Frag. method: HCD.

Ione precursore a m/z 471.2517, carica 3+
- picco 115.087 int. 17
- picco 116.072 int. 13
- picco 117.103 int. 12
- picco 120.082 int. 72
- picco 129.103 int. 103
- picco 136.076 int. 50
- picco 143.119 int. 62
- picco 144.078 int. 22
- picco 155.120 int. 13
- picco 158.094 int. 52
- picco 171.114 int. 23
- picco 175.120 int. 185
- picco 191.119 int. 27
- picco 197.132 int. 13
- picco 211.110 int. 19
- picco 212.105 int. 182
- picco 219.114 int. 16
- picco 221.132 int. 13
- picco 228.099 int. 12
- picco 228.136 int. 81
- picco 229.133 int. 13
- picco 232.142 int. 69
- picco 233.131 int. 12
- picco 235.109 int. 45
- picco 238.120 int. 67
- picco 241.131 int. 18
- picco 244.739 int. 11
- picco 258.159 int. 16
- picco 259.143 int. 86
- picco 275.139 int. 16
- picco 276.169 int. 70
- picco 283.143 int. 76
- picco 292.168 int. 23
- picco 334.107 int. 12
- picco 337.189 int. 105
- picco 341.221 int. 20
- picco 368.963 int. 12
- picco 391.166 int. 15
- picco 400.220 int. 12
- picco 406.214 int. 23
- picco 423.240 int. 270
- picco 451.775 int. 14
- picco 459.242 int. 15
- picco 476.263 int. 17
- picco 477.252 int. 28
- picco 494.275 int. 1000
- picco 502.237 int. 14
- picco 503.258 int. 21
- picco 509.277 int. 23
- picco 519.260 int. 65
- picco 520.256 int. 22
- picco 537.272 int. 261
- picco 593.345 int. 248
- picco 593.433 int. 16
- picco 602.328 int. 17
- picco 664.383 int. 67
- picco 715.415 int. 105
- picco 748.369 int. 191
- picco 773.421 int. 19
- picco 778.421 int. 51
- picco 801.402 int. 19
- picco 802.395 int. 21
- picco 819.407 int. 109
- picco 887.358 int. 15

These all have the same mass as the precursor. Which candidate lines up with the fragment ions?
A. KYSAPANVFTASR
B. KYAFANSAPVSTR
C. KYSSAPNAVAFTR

Best fit: C
Matches (b and y ions) = 2 for A, 3 for B and 11 for C.

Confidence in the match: almost certain
Assignments: immonium F (120.08), immonium Y (136.08), internal AV-CO (143.12), y1-NH3 (158.09), internal AV (171.11), y1 (175.12), internal AF-CO (191.12), internal PN (212.11), internal AF (219.11), y2-H2O (258.16), y2-NH3 (259.14), b2-NH3 (275.14), y2 (276.17), internal APN (283.14), b2 (292.17), y3-NH3 (406.21), y3 (423.24), y4-H2O (476.26), y4-NH3 (477.25), y4 (494.28), a5 (509.28), b5-H2O (519.26), b5 (537.27), y5 (593.35), y6 (664.38), b7 (748.37), y7 (778.42), b8-H2O (801.40), b8 (819.41)